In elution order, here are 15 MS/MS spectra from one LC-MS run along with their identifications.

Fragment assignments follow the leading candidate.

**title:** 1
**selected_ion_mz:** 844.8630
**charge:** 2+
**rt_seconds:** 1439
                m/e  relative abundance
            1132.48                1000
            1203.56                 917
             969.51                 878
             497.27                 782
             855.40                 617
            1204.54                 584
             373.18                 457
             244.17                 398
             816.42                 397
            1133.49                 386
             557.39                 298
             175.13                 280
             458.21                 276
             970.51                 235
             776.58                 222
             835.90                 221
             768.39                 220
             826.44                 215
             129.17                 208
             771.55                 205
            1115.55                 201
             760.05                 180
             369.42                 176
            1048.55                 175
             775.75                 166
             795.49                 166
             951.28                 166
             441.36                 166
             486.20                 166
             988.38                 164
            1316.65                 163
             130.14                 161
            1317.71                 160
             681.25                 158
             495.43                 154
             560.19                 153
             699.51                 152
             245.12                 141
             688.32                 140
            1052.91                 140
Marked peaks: y(1)+ +R = 175.13 | y(7)+ = 681.25 | y(8)+ +S = 768.39 | y(9)+ +S = 855.40 | y(10)+ +N = 969.51 | y(11)+ +Y = 1132.48 | y(12)+ +A = 1203.56 | y(13)+ +L = 1316.65 | b(2)+ +AG = 129.17 | b(3)+ +D = 244.17 | b(4)+ +E = 373.18 | b(5)+ +L = 486.20 | b(6)+ +A = 557.39 | y(11)-NH3+ = 1115.55 | b(8)-H2O+ = 816.42 | a(5)+ = 458.21 | parent-H2O++ = 835.90 | y(10)+ 13C = 970.51 | y(11)+ 13C = 1133.49 | y(12)+ 13C = 1204.54 | y(13)+ 13C = 1317.71
Possible identities:
#1 AGDELAYNSSSACASSR [90%]

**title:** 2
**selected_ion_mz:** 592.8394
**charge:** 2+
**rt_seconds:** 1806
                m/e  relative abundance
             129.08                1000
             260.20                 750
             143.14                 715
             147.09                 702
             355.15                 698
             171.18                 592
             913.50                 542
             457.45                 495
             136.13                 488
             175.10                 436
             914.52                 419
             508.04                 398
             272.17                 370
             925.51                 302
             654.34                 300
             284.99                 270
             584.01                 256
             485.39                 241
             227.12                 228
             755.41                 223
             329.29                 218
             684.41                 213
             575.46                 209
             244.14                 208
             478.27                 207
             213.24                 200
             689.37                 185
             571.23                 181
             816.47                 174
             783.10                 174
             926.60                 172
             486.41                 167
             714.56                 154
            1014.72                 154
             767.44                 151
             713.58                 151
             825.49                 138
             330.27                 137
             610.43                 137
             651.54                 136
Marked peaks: y(1)+ +K = 147.09 | y(2)+ +I = 260.20 | y(6)+ = 713.58 | y(7)+ +C = 816.47 | y(8)+ +P = 913.50 | y(8)++ = 457.45 | y(9)+ +T = 1014.72 | y(9)++ = 508.04 | b(2)+ +GI = 171.18 | b(3)+ +T = 272.17 | b(9)+ = 925.51 | y(1)-H2O+ = 129.08 | a(2)+ = 143.14 | a(3)+ = 244.14 | parent-H2O++ = 584.01 | b(9)+ 13C = 926.60
Possible identities:
#1 GITPCKPIDIK [90%]

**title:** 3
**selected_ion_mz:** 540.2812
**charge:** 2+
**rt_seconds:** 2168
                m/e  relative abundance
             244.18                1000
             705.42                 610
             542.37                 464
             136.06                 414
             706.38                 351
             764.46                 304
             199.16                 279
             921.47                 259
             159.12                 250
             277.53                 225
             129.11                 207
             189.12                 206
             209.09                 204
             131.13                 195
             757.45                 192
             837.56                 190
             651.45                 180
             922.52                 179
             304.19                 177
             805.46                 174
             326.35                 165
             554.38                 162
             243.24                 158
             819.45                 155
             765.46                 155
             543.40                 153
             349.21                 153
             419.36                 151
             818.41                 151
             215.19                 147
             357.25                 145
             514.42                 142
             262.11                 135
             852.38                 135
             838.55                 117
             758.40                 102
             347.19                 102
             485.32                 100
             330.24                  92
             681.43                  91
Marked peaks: y(2)+ +PK = 244.18 | y(3)+ +L = 357.25 | y(4)+ +Q = 485.32 | y(5)+ +G = 542.37 | y(6)+ +Y = 705.42 | y(8)+ +CL = 921.47 | b(2)+ +AS = 159.12 | b(3)+ +C = 262.11 | y(1)-H2O+ = 129.11 | b(8)-NH3+ = 819.45 | a(2)+ = 131.13 | a(4)+ = 347.19 | y(7)+ or b(8)-H2O+ = 818.41 | immonium Y = 136.06 | y(5)+ 13C = 543.40 | y(6)+ 13C = 706.38 | y(8)+ 13C = 922.52
Possible identities:
#1 ASCLYGQLPK [90%]

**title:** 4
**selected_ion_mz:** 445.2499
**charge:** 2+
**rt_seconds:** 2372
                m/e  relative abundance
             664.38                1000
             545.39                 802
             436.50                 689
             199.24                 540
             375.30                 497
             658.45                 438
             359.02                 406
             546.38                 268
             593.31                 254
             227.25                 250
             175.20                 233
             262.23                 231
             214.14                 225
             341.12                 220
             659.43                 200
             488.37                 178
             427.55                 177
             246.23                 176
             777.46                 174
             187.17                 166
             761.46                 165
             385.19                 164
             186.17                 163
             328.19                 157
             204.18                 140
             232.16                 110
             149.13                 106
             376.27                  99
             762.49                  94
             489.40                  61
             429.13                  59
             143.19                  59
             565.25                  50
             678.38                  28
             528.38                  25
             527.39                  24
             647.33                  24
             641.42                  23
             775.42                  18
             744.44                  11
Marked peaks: y(1)+ +R = 175.20 | y(2)+ +S = 262.23 | y(3)+ +L = 375.30 | y(4)+ +L = 488.37 | y(5)+ +G = 545.39 | y(6)+ +L = 658.45 | y(7)+ +C = 761.46 | b(2)+ +QC = 232.16 | y(5)-H2O+ = 527.39 | y(5)-NH3+ = 528.38 | y(6)-NH3+ = 641.42 | y(7)-NH3+ = 744.44 | b(2)-H2O+ = 214.14 | b(3)-NH3+ = 328.19 | b(4)-NH3+ = 385.19 | a(2)+ = 204.18 | parent-H2O++ = 436.50 | y(3)+ 13C = 376.27 | y(4)+ 13C = 489.40 | y(5)+ 13C = 546.38 | y(6)+ 13C = 659.43 | y(7)+ 13C = 762.49
Possible identities:
#1 QCLGLLSR [90%]

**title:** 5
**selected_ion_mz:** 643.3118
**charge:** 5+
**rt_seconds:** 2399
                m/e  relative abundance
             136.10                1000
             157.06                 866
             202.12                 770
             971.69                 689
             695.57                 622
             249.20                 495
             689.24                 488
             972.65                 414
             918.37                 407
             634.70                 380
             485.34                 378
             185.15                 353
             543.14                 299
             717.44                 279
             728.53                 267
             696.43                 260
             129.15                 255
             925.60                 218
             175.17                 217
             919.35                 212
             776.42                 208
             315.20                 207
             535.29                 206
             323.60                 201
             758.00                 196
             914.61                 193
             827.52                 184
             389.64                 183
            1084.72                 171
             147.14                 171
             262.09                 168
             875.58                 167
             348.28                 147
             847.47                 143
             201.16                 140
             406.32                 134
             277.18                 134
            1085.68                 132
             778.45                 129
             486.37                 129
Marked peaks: y(1)+ +R = 175.17 | y(3)+ +CK = 406.32 | y(4)+ +E = 535.29 | y(6)+ +DQ = 778.45 | y(6)++ = 389.64 | y(12)++ = 695.57 | y(23)+++ = 918.37 | b(2)+ +AL = 185.15 | b(3)+ +Y = 348.28 | b(6)+ +LQQ = 717.44 | a(2)+ or y(1)-H2O+ = 157.06 | y(22)+++ or y(7)-H2O+ = 875.58 | immonium Y = 136.10
Possible identities:
#1 ALYLQQRPEDETELHPTLNADDQECKR [90%]

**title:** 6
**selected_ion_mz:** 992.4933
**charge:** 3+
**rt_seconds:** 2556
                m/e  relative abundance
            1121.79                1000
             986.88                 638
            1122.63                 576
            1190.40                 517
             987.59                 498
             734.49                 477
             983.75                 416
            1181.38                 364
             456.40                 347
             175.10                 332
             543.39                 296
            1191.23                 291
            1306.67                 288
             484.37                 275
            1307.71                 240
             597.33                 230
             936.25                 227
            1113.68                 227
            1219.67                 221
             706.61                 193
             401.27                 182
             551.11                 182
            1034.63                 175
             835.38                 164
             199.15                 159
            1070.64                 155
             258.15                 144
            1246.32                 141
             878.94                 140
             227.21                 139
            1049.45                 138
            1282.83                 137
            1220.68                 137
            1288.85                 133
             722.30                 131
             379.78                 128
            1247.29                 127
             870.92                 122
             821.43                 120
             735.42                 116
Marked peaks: y(1)+ +R = 175.10 | y(3)+ +II = 401.27 | y(9)+ = 1034.63 | y(11)+ +NA = 1219.67 | y(12)+ +S = 1306.67 | y(13)++ +H = 722.30 | y(20)++ = 1121.79 | y(21)++ +H = 1190.40 | b(2)+ +LI = 227.21 | b(4)+ +EQ = 484.37 | b(5)+ +I = 597.33 | b(6)+ +H = 734.49 | b(14)++ = 835.38 | b(15)++ +S = 878.94 | b(16)++ +N = 936.25 | b(20)-H2O++ = 1113.68 | a(2)+ = 199.15 | parent-H2O+++ = 986.88 | b(6)+ 13C = 735.42 | y(11)+ 13C = 1220.68 | y(12)+ 13C = 1307.71
Possible identities:
#1 LIEQIHPSKDENQHSNASQSLCDIIR [90%]

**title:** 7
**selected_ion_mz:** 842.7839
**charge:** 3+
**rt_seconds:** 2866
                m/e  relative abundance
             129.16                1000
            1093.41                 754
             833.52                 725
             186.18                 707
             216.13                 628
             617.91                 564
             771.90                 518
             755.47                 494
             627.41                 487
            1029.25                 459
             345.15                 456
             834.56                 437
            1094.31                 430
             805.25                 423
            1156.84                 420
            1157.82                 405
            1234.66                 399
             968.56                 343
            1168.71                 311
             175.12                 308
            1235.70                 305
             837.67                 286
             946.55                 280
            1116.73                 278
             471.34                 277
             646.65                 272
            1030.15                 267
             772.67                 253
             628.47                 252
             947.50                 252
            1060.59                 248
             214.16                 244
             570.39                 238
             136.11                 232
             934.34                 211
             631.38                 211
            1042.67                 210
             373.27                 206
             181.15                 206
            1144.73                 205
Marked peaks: y(1)+ +R = 175.12 | y(5)+ = 570.39 | y(6)+ +G = 627.41 | y(7)+ +K = 755.47 | y(9)+ +NV = 968.56 | y(11)+ +SL = 1168.71 | y(15)++ = 805.25 | y(21)++ = 1093.41 | y(22)++ +K = 1156.84 | y(22)+++ = 771.90 | b(2)+ +NV = 214.16 | b(4)+ +KE = 471.34 | b(6)+ +GC = 631.38 | b(11)+ = 1144.73 | a(2)+ = 186.18 | y(6)+ 13C = 628.47
Possible identities:
#1 NVKEGCTVSPETISLNVKGPGLQR [90%]

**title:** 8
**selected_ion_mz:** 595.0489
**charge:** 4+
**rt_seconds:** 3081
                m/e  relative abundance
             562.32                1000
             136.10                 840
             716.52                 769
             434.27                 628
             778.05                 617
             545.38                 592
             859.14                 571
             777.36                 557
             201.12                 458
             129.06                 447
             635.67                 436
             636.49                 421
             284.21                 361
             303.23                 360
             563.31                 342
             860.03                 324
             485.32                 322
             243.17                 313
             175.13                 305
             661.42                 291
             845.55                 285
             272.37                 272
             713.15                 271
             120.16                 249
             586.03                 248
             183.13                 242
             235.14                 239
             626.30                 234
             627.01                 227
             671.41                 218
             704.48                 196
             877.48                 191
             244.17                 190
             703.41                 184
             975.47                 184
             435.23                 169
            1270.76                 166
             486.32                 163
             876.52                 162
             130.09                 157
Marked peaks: y(1)+ +R = 175.13 | y(3)+ +AG = 303.23 | y(4)+ +M = 434.27 | y(5)+ +Q = 562.32 | y(6)+ +V = 661.42 | y(15)++ = 876.52 | b(6)+ = 626.30 | b(11)+ = 1270.76 | b(11)++ = 635.67 | b(13)++ +PG = 713.15 | b(14)++ +E = 777.36 | b(15)++ +Y = 859.14 | b(11)-H2O++ = 627.01 | immonium F = 120.16 | immonium Y = 136.10 | y(4)+ 13C = 435.23 | y(5)+ 13C = 563.31
Possible identities:
#1 KHDGSTFRDLLPGEYVQMAGR [99%]
Monoisotopic mass: 2376.1645 Da
Error: +0.9 ppm

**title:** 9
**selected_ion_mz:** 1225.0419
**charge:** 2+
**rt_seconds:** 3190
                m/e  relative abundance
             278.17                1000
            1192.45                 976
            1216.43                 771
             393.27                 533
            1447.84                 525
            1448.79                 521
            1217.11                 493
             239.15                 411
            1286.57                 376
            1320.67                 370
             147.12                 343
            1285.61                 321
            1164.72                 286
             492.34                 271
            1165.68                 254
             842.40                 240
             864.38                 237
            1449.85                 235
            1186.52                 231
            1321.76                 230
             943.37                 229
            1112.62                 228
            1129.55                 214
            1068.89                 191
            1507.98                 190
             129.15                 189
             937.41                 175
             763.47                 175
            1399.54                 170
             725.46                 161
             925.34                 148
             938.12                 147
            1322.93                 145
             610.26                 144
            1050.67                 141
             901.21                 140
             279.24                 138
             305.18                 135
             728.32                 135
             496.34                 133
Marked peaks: y(1)+ +K = 147.12 | y(2)+ +M = 278.17 | y(3)+ +D = 393.27 | y(4)+ +V = 492.34 | y(7)+ +GTL = 763.47 | y(8)+ +T = 864.38 | y(10)+ +GE = 1050.67 | y(11)+ +N = 1164.72 | y(13)+ +GV = 1320.67 | b(2)+ +HT = 239.15 | b(4)+ +QE = 496.34 | b(5)+ +N = 610.26 | b(7)+ +CE = 842.40 | b(8)+ +T = 943.37 | b(9)+ +W = 1129.55 | b(10)+ +G = 1186.52 | b(11)+ +V = 1285.61 | b(12)+ +N = 1399.54 | y(1)-H2O+ = 129.15 | b(8)-H2O+ = 925.34 | parent-H2O++ = 1216.43 | y(11)+ 13C = 1165.68 | y(13)+ 13C = 1321.76
Possible identities:
#1 HTQENCETWGVNGETGTLVDMK [90%]

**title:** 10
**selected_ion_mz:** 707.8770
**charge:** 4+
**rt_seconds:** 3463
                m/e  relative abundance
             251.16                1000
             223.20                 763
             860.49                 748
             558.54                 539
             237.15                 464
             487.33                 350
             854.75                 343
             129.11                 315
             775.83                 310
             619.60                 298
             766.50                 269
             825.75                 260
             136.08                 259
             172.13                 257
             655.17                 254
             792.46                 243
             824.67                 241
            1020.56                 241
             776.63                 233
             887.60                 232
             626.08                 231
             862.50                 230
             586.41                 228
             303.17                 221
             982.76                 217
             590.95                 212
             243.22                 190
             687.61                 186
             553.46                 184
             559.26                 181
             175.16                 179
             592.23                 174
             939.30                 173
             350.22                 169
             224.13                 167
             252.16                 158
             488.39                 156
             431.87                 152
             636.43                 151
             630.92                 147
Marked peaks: y(2)+ +RK = 303.17 | y(4)+ +HL = 553.46 | y(6)+ +NV = 766.50 | y(11)++ = 619.60 | y(12)++ +A = 655.17 | y(14)++ +EI = 775.83 | y(15)++ +V = 825.75 | y(17)+++ +EK = 636.43 | y(23)+++ = 860.49 | b(2)+ +HL = 251.16 | y(1)-H2O+ = 129.11 | y(7)-NH3+ = 862.50 | b(5)-H2O+ = 559.26 | a(2)+ = 223.20
Possible identities:
#1 HLPDNECIEKVEIAGPGFINVHLRK [90%]

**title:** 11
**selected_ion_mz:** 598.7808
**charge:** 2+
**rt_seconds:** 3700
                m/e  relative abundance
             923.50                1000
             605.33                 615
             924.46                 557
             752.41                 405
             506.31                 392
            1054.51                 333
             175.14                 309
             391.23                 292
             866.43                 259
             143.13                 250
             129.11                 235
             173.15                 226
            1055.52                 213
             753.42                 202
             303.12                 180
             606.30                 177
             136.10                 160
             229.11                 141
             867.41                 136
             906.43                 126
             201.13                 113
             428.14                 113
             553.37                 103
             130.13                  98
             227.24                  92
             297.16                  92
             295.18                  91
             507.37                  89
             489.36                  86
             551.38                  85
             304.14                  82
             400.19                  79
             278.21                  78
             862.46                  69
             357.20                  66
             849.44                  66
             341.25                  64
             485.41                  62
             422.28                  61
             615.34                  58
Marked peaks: y(1)+ +R = 175.14 | y(2)+ +C = 278.21 | y(3)+ +L = 391.23 | y(4)+ +D = 506.31 | y(5)+ +V = 605.33 | y(6)+ +F = 752.41 | y(7)+ +N = 866.43 | y(8)+ +G = 923.50 | y(9)+ +M = 1054.51 | b(2)+ +AA = 143.13 | y(7)-NH3+ = 849.44 | y(8)-NH3+ = 906.43 | b(5)-NH3+ = 428.14 | a(4)+ or y(5)++ = 303.12 | y(4)+ 13C = 507.37 | y(5)+ 13C = 606.30 | y(6)+ 13C = 753.42 | y(7)+ 13C = 867.41 | y(8)+ 13C = 924.46 | y(9)+ 13C = 1055.52
Possible identities:
#1 AAMGNFVDLCR [90%]

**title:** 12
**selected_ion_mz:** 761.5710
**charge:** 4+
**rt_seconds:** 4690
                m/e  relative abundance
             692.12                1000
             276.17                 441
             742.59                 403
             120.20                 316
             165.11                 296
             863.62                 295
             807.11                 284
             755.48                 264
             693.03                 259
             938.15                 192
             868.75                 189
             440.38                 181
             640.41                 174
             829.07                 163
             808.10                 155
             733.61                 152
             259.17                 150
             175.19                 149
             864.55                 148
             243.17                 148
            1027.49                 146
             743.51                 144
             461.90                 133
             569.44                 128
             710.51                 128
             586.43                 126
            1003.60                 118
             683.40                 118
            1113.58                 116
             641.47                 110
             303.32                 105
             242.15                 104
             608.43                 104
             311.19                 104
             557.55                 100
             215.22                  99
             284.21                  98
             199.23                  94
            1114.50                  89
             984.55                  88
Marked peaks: y(1)+ +R = 175.19 | y(2)+ +T = 276.17 | b(3)+ +QSS = 303.32 | b(6)+ +SYS = 640.41 | b(7)+ +D = 755.48 | y(2)-NH3+ = 259.17 | b(2)-NH3+ = 199.23 | immonium F = 120.20
Possible identities:
#1 QSSSYSDRDTTEEESESLDDMDFLTR [90%]
Monoisotopic mass: 3042.2520 Da
Error: +0.9 ppm

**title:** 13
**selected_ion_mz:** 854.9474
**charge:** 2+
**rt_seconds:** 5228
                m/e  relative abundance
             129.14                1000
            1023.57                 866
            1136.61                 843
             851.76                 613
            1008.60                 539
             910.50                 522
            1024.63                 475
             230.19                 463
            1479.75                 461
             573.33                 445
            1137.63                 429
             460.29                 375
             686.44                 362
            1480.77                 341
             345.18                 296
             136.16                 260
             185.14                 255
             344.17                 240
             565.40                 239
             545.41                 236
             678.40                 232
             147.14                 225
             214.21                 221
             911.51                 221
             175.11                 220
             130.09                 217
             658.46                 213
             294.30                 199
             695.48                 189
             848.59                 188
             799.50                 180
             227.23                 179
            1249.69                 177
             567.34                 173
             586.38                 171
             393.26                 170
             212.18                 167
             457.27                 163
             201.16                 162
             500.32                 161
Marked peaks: y(1)+ +K = 147.14 | y(2)+ +F = 294.30 | y(3)+ +V = 393.26 | y(5)+ +GD = 565.40 | y(6)+ +I = 678.40 | y(8)+ +CE = 910.50 | y(9)+ +I = 1023.57 | y(10)+ +I = 1136.61 | y(11)+ +I = 1249.69 | y(13)+ +DD = 1479.75 | b(2)+ +TK = 230.19 | b(3)+ +D = 345.18 | b(4)+ +D = 460.29 | b(5)+ +I = 573.33 | b(6)+ +I = 686.44 | b(7)+ +I = 799.50 | y(1)-H2O+ = 129.14 | b(2)-H2O+ = 212.18 | a(5)+ = 545.41 | a(6)+ = 658.46 | y(8)+ 13C = 911.51 | y(9)+ 13C = 1024.63 | y(10)+ 13C = 1137.63 | y(13)+ 13C = 1480.77
Possible identities:
#1 TKDDIIICEIGDVFK [90%]

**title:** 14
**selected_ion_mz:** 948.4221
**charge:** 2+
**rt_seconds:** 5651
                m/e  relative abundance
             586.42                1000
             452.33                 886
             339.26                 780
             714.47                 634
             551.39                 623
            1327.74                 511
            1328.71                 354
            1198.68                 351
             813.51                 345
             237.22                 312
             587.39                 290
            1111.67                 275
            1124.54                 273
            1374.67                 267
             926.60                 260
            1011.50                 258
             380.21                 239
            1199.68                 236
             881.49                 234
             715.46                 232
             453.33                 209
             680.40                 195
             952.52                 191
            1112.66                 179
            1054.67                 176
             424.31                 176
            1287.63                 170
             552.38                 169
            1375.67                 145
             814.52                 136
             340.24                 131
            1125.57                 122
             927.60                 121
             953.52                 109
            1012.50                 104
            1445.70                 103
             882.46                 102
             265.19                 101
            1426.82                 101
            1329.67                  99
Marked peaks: y(9)+ = 1011.50 | y(10)+ +I = 1124.54 | y(11)+ +Y = 1287.63 | y(12)+ +S = 1374.67 | y(13)+ +A = 1445.70 | b(2)+ +TY = 265.19 | b(3)+ +D = 380.21 | y(13)-H2O++ = 714.47 | a(2)+ = 237.22 | y(9)+ 13C = 1012.50 | y(10)+ 13C = 1125.57 | y(12)+ 13C = 1375.67
Possible identities:
#1 TYDAASYICEAAFDEVK [90%]

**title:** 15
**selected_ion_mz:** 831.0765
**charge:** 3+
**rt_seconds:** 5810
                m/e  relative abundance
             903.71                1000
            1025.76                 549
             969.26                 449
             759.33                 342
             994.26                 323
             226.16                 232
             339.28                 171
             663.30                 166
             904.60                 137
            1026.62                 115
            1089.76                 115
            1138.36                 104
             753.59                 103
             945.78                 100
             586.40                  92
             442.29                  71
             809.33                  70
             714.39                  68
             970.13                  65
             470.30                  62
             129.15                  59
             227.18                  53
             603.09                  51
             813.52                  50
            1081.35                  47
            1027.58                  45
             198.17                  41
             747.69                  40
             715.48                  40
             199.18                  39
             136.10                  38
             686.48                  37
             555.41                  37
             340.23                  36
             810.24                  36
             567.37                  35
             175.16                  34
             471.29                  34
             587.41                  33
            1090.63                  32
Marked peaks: y(1)+ +R = 175.16 | y(15)++ = 903.71 | y(16)++ +M = 969.26 | y(17)++ +L = 1025.76 | y(18)++ +Q = 1089.76 | y(19)++ +P = 1138.36 | y(19)+++ = 759.33 | b(4)+ = 442.29 | b(5)+ +L = 555.41 | b(6)+ +M = 686.48 | b(14)++ = 813.52 | immonium Y = 136.10
Possible identities:
#1 LCPQLMPMLEEALRSESPYQR [90%]

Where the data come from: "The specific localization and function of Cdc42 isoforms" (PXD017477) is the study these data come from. Source species: Homo sapiens. Sample conditions: strain: HEK; material: cell lysate; extract: GFP-Trap immunoprecipitation, on-bead trypsin/LysC digest; time: 2 days after transfection. The proteins underwent trypsin digestion. Spectra were acquired by HCD fragmentation; the instrument was Orbitrap Fusion. Low-resolution MS/MS; allow 0.5 m/z on fragment masses.